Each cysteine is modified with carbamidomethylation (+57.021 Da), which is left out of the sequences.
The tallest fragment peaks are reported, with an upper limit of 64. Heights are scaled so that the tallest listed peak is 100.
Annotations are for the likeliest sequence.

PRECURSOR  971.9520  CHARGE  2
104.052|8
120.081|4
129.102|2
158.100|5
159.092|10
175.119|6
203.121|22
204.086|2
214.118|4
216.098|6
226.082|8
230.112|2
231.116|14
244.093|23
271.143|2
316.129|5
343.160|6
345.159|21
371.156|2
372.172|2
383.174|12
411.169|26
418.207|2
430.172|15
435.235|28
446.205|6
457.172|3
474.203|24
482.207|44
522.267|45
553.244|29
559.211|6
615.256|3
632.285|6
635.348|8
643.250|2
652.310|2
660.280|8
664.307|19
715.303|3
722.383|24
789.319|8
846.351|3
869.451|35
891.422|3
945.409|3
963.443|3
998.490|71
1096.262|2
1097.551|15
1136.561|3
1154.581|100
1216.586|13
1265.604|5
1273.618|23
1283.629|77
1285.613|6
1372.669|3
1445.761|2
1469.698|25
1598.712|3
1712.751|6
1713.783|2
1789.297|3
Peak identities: y10 1154.581; y11 1283.629; y8 998.490; y4 522.267; y7 869.451; y3 435.235; y12 1469.698; b4 474.203; y6 722.383; int. NE 244.093; a2 203.121; b3 345.159; int. NEW 430.172; y9 1097.551; b2 231.116; imm(W) 159.092; y5 635.348; int. NE-H2O 226.082; b5 660.280; imm(M) 104.052; b6 789.319; int. NE-CO 216.098; int. VNE 343.160; a5 632.285; a4 446.205; y1 175.119; int. NEWE 559.211; int. EW 316.129; y11-H2O 1265.604; imm(F) 120.081; int. VN 214.118; b7 846.351; b8 945.409; b4-NH3 457.172; y10-H2O 1136.561; prec-NH3^2 963.443; y3-NH3 418.207; b5-NH3 643.250
First choice: MVNEWEGVEFSISPYR
Match probability: 99%
Alternatives: none close
Modified residues: none
Formula: C88H127N21O27S
Intensity explained: 75%
Backbone bonds with an ion: 13 of 15
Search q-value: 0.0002
From protein: Dynein axonemal heavy chain 7 (Dhc36C, A0A6H2EJG3)
Species: Drosophila melanogaster
Observed mass: 1941.889 Da

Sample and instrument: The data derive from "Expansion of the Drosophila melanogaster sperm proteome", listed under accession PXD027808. Sample species: Drosophila melanogaster. Proteomic analysis of sperm isolated from seminal vesicles of Drosophila melanogaster males to expand the sperm proteome. Sperm came from 7-day-old virgin and mated males, about 300 males pooled per replicate, with two biological replicates per condition planned. Experimental condition: strain: w1118; material: sperm from seminal vesicles; time: 7 days old; medium: cornmeal medium. The sample was digested using trypsin. Tandem mass spectra were obtained on Q Exactive.